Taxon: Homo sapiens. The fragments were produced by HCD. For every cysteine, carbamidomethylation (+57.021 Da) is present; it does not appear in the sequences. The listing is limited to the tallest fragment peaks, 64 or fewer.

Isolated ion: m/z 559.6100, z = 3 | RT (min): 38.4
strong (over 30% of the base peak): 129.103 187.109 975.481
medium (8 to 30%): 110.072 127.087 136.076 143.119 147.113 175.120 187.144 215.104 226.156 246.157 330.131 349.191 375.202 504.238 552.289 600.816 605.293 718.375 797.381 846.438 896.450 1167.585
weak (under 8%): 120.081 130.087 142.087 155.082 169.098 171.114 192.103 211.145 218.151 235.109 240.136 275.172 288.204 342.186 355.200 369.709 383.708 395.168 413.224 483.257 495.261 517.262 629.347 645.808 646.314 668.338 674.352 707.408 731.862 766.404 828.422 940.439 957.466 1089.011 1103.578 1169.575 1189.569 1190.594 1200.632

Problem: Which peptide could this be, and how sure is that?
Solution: DVDFPKEQLTEEAR
Assignment confidence: very strong, 99%
Alternative assignments: none found

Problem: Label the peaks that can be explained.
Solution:
* 120.081 = immonium F
* 175.120 = y1
* 187.109 = a2
* 215.104 = b2
* 226.156 = internal PK
* 246.157 = y2
* 330.131 = b3
* 355.200 = internal PKE
* 375.202 = y3
* 483.257 = internal PKEQ
* 504.238 = y4
* 552.289 = y9(2+)
* 600.816 = y10(2+)
* 605.293 = y5
* 674.352 = y11(2+)
* 718.375 = y6
* 731.862 = y12(2+)
* 828.422 = y7-H2O
* 846.438 = y7
* 957.466 = y8-H2O
* 975.481 = y8
* 1103.578 = y9
* 1200.632 = y10

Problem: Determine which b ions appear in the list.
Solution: b2 and b3.

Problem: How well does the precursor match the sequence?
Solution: From the calculated m/z, 559.6091, an error of +1.7 ppm follows.

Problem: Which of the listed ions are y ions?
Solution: y1, y2, y3, y4, y5, y6, y7, y8, y9, y10, y11 and y12.